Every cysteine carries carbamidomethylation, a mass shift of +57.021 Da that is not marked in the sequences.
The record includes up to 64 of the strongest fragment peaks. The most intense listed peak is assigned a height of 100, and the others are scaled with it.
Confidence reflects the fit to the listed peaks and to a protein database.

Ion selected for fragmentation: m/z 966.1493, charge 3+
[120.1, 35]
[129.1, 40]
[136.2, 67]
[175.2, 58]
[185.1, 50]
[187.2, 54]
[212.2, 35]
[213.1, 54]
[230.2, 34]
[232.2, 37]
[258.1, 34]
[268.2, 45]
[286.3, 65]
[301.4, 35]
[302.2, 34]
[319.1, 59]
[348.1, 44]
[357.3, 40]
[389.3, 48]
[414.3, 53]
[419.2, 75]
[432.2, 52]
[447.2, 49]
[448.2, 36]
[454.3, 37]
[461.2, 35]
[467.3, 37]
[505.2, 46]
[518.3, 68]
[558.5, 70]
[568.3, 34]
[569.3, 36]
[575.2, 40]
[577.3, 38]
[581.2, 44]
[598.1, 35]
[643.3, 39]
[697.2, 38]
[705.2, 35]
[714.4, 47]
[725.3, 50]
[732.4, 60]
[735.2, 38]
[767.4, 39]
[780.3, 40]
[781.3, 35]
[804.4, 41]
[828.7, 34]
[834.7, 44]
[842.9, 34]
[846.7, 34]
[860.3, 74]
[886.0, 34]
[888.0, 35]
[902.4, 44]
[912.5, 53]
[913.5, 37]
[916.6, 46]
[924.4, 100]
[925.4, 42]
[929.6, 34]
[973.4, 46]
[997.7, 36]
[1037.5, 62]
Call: VTM[Oxidation]VALTLAQGDETLATQLTDEM[Oxidation]LSGR - probable, 90%
Modified residues: oxidation on M3 and oxidation on M23
Formula: C120H206N32O46S2
Precursor mass error: +1.9 ppm
Backbone bonds with an ion: 11 of 26
Measured neutral mass: 2895.426 Da
Order taken from the database: V1-M3, L6-T7, L8-A9, Q10-Q18, T20-M23
Explained peaks:
[120.1, 35] ?
[129.1, 40] ?
[136.2, 67] ?
[175.2, 58] y1
[185.1, 50] ?
[187.2, 54] ?
[212.2, 35] ?
[213.1, 54] ?
[230.2, 34] ?
[232.2, 37] y2
[258.1, 34] ?
[268.2, 45] ?
[286.3, 65] ?
[301.4, 35] ?
[302.2, 34] ?
[319.1, 59] y3
[348.1, 44] b3
[357.3, 40] ?
[389.3, 48] ?
[414.3, 53] ?
[419.2, 75] ?
[432.2, 52] y4
[447.2, 49] b4
[448.2, 36] ?
[454.3, 37] ?
[461.2, 35] ?
[467.3, 37] ?
[505.2, 46] ?
[518.3, 68] b5
[558.5, 70] ?
[568.3, 34] ?
[569.3, 36] ?
[575.2, 40] ?
[577.3, 38] ?
[581.2, 44] ?
[598.1, 35] ?
[643.3, 39] ?
[697.2, 38] ?
[705.2, 35] ?
[714.4, 47] ?
[725.3, 50] ?
[732.4, 60] b7
[735.2, 38] ?
[767.4, 39] ?
[780.3, 40] ?
[781.3, 35] ?
[804.4, 41] ?
[828.7, 34] ?
[834.7, 44] ?
[842.9, 34] ?
[846.7, 34] ?
[860.3, 74] ?
[886.0, 34] ?
[888.0, 35] ?
[902.4, 44] ?
[912.5, 53] ?
[913.5, 37] ?
[916.6, 46] b9
[924.4, 100] y8
[925.4, 42] y8 isotope
[929.6, 34] ?
[973.4, 46] ?
[997.7, 36] ?
[1037.5, 62] y9

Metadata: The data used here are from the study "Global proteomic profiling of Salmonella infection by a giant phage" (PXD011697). The sample derives from Salmonella phage SPN3US. Recorded for this sample: material: cells; medium: M9CA medium with glucose. The proteins had been digested by trypsin. MS/MS acquired on Orbitrap Fusion Lumos. MS2 resolution: low (0.5 m/z tolerance).